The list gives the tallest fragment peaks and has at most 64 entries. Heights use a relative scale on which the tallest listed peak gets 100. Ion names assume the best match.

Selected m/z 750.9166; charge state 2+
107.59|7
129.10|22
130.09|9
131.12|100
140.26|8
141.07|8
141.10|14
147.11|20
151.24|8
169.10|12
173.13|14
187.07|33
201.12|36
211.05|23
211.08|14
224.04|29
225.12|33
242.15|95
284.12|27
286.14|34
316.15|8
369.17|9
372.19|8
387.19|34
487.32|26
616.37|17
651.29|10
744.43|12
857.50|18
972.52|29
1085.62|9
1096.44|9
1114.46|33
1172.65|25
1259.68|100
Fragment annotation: 129.10 is y1-H2O, 130.09 is y1-NH3, 147.11 is y1, 173.13 is internal-SI-CO, 187.07 is internal-EG, 201.12 is internal-SI, 225.12 is b2-NH3, 242.15 is b2, 316.15 is internal-SID, 487.32 is y5, 616.37 is y6, 744.43 is y7, 857.50 is y8, 972.52 is y9, 1085.62 is y10, 1172.65 is y11, 1259.68 is y12
Top candidate: LQSSIDLQEGGLLK
Estimated confidence: secure, 99%
Mods: none; Elemental formula: C65H113N17O23; Calculated monoisotopic mass: 1499.8195 Da; Error: -0.6 ppm; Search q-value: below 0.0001; Measured neutral mass: 1499.819 Da; Residues whose order the peaks leave open: L1-Q2, G10-L13

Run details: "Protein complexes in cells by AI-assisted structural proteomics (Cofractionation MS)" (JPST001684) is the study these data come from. The sample analysed here came from Bacillus subtilis subsp. subtilis str. 168. Peptides were generated by digestion with trypsin. Instrument: Q Exactive.